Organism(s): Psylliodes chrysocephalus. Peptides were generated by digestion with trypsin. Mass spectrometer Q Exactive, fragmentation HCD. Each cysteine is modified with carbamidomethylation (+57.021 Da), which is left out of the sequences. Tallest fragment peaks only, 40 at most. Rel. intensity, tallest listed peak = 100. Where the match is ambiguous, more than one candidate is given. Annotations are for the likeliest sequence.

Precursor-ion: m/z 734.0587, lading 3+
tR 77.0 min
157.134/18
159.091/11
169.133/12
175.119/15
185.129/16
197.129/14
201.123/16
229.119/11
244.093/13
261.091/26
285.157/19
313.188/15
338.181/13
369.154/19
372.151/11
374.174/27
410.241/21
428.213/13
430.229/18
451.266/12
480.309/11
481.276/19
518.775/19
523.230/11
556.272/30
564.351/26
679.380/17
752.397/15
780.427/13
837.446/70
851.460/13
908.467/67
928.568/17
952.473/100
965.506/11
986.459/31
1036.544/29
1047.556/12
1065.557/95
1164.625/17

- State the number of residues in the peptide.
  Number of residues: 20.

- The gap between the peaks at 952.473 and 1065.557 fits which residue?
  Subtraction gives 113.084, which matches the residue mass of leucine or isoleucine (L/I) (113.084).

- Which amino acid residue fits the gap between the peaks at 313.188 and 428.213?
  Between the peaks lies a gap of 115.025, matching aspartate (D), for which the residue mass is 115.027.

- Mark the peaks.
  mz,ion
175.119,y1 +R
338.181,y2 +Y
451.266,y3 +L
564.351,y4 +I
679.380,y5 +D
780.427,y6 +T
837.446,y7 +G
952.473,y8 +D
1065.557,y9 +I
1164.625,y10 +V
185.129,b2 +AL
313.188,b3 +Q
428.213,b4 +D
556.272,b5 +Q
752.397,b7 +PV
851.460,b8 +V
965.506,b9 +N
1036.544,b10 +A
1047.556,y9-H2O
157.134,a2
169.133,internal PV-CO
197.129,internal PV
201.123,internal ID-CO
229.119,internal ID
244.093,internal QD
285.157,internal VNA
372.151,internal QDQ
410.241,internal PVVN
481.276,internal PVVNA

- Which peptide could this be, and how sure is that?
  ALQDQPVVNAVIDGTDILYR
P(correct): 0.99